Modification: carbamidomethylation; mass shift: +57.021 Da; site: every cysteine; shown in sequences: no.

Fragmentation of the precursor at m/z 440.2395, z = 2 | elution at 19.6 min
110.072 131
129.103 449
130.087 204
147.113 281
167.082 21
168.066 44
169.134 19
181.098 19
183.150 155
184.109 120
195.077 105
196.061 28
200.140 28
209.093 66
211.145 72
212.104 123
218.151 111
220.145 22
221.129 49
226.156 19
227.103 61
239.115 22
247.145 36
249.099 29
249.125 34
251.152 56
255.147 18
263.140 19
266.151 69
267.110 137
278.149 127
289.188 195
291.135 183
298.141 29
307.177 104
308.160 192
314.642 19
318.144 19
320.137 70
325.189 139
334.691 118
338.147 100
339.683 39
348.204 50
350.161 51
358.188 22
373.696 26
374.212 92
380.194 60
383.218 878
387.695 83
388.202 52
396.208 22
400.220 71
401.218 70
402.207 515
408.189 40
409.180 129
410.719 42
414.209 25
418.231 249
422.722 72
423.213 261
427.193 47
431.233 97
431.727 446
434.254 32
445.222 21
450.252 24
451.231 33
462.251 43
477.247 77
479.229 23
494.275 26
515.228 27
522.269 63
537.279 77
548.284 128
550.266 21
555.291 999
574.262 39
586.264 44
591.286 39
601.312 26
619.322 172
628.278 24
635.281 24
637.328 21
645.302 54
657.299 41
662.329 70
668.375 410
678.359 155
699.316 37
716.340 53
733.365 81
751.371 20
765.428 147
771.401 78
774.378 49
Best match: NPLHEAAK
Reliability: secure
Other possibilities: none
Modifications: none
Molecular formula: C38H62N12O12
Precursor mass error: +3.9 ppm
Matched intensity: 72%
Species: Homo sapiens
Order not shown by the fragments: none
Peak labels:
147.11 → y1
218.15 → y2
289.19 → y3
418.23 → y4
555.29 → y5
278.15 → y5++
668.38 → y6
334.69 → y6++
765.43 → y7
383.22 → y7++
212.10 → b2
325.19 → b3
462.25 → b4
591.29 → b5
662.33 → b6
733.37 → b7
129.10 → y1-H2O
130.09 → y1-NH3
200.14 → y2-H2O
400.22 → y4-H2O
537.28 → y5-H2O
374.21 → y7-H2O++
195.08 → b2-NH3
307.18 → b3-H2O
308.16 → b3-NH3
445.22 → b4-NH3
574.26 → b5-NH3
645.30 → b6-NH3
716.34 → b7-NH3
184.11 → a2
434.25 → a4
431.23 → prec-H2O++
431.73 → prec-NH3++
183.15 → int(PL-CO)
211.15 → int(PL)
239.12 → int(HE-CO)
249.10 → int(HE-H2O)
251.15 → int(LH)
267.11 → int(HE)
320.14 → int(HEA-H2O)
338.15 → int(HEA)
348.20 → int(PLH)
380.19 → int(LHE)
451.23 → int(LHEA)
477.25 → int(PLHE)
548.28 → int(PLHEA)
619.32 → int(PLHEAA)
110.07 → imm(H)

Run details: Sample source (organism): Homo sapiens. Fragmentation by HCD.